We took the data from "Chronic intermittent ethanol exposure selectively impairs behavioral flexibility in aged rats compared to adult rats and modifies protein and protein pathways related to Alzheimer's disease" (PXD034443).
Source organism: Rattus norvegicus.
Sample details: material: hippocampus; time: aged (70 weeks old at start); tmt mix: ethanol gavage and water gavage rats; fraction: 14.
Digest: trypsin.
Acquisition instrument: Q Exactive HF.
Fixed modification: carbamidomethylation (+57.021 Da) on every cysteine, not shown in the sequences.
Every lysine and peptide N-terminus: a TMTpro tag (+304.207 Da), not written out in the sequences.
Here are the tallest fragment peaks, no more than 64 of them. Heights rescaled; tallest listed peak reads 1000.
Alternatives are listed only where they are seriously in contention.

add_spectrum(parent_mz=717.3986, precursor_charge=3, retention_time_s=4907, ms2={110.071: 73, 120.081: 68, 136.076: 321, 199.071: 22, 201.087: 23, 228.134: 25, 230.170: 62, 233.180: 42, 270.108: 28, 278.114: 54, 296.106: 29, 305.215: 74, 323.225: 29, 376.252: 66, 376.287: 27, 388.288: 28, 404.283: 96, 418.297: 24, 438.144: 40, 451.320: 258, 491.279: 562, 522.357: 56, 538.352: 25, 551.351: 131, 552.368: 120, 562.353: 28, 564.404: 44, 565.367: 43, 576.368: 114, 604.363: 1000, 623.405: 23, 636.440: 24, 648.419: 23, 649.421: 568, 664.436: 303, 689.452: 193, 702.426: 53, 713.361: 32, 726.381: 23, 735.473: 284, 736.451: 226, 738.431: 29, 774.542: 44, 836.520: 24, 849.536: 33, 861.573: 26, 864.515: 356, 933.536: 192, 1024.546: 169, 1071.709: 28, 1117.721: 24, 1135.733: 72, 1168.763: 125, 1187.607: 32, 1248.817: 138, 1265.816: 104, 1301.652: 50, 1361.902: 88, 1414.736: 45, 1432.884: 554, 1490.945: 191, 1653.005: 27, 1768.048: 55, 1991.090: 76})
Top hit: VFLAECYNLSPTK
Confidence: very high
Mass error: +0.1 ppm; Matched intensity: 43%; Backbone bonds with an ion: 12 of 12; Measured neutral mass: 2149.174 Da
Ion assignments: 451.320 [y1 +K], 552.368 [y2 +T], 649.421 [y3 +P], 736.451 [y4 +S], 849.536 [y5 +L], 404.283 [b1 +V], 551.351 [b2 +F], 664.436 [b3 +L], 735.473 [b4 +A], 864.515 [b5 +E], 1024.546 [b6 +C], 1187.607 [b7 +Y], 1301.652 [b8 +N], 1414.736 [b9 +L], 376.287 [a1], 636.440 [a3], 836.520 [a5], 201.087 [int. AE], 228.134 [int. NL], 278.114 [int. YN], 438.144 [int. CYN], 120.081 [Imm-F], 136.076 [Imm-Y], 305.215 [whole tag]